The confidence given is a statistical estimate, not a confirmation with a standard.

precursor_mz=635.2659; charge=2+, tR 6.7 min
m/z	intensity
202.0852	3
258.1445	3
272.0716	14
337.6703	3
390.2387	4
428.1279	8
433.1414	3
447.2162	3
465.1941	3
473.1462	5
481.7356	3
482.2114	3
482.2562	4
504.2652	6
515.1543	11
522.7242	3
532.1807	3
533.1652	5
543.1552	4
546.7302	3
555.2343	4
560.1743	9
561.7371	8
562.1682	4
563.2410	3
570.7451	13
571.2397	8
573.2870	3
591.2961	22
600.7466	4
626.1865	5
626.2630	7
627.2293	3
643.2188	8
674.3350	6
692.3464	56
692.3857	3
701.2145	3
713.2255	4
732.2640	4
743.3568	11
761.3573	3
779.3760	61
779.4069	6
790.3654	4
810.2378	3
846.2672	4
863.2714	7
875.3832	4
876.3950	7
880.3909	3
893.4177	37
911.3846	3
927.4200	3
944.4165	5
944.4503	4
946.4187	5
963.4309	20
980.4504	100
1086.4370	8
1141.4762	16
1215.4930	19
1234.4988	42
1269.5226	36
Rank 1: EC[Carbamidomethyl]SNSTSDLEK (prob. 99%)
Modifications: carbamidomethylation on C2
Molecular formula: C48H80N14O24S
Theoretical neutral mass: 1268.5191 Da
Intensity explained: 62%
Bonds covered: 7 of 10
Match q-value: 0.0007
Residues whose order the peaks leave open: D8-K11
Annotated peaks: 504.27 (y(4)), 591.30 (y(5)), 692.35 (y(6)), 779.38 (y(7)), 893.42 (y(8)), 447.22 (y(8)^2), 980.45 (y(9)), 570.75 (y(10)^2), 258.14 (y(2)-H2O), 573.29 (y(5)-H2O), 674.34 (y(6)-H2O), 337.67 (y(6)-H2O^2), 876.40 (y(8)-NH3), 963.43 (y(9)-NH3), 482.21 (y(9)-NH3^2), 561.74 (y(10)-H2O^2), 272.07 (b(2)-H2O), 473.15 (b(4)-H2O), 560.17 (b(5)-H2O), 626.26 (p-H2O^2), 1269.52 (p)

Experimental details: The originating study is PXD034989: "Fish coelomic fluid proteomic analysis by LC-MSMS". Sample conditions: organism: Oncorhynchus mykiss. Digestion was done with trypsin. Acquisition was done on timsTOF Pro.